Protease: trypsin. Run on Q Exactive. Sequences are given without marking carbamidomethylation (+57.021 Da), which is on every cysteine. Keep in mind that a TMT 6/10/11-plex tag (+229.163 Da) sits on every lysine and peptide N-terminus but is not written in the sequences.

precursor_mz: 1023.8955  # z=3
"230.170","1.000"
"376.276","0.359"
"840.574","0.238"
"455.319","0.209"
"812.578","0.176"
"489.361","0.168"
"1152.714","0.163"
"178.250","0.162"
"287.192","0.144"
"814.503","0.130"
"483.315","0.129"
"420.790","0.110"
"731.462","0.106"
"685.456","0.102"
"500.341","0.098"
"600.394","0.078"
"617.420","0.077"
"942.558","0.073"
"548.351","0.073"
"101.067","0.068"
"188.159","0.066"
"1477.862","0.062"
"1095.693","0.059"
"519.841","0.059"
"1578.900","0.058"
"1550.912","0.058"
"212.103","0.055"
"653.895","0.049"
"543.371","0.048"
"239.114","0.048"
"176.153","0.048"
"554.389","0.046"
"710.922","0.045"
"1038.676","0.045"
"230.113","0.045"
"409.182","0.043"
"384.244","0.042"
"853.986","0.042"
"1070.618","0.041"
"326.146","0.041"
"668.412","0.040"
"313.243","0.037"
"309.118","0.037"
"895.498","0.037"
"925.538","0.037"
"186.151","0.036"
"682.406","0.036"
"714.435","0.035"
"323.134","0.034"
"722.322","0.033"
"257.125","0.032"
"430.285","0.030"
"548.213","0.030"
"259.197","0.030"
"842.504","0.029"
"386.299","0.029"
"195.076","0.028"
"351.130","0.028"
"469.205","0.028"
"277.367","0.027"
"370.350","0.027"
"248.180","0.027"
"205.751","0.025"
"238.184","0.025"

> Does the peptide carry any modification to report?
Yes. Present: oxidation on M20.

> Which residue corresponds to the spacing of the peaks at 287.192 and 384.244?
Measured gap 97.052 versus residue mass 97.053: a match to proline (P).

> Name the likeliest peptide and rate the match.
GPVKPTGGPGGGGTQTQQQM[+15.9949]NQLK - high, 99%

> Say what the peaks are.
212.103 is int GGP | 230.113 is int TQ | 230.170 is whole tag | 257.125 is int QQ | 259.197 is a1 | 287.192 is b1 | 326.146 is int PGGGG | 376.276 is y1 | 384.244 is b2 | 420.790 is b4^2 | 455.319 is a3 | 483.315 is b3 | 489.361 is y2 | 519.841 is b6^2 | 548.351 is b7^2 | 554.389 is int PVK | 600.394 is y3-NH3 | 617.420 is y3 | 653.895 is b10^2 | 682.406 is b11^2 | 710.922 is b12^2 | 714.435 is y4-NH3 | 731.462 is y4 | 812.578 is a4 | 814.503 is y5-CH4SO | 840.574 is b4 | 853.986 is b15^2 | 895.498 is b16-H2O^2 | 942.558 is y6-CH4SO | 1038.676 is b6 | 1070.618 is y7-CH4SO | 1095.693 is b7 | 1152.714 is b8 | 1477.862 is b13 | 1550.912 is a14 | 1578.900 is b14

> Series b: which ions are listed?
b1, b2, b3, b4, b6, b7, b8, b10, b11, b12, b13, b14 and b15.

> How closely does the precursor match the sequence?
The computed m/z is 1023.8955; the error is therefore 0.0 ppm.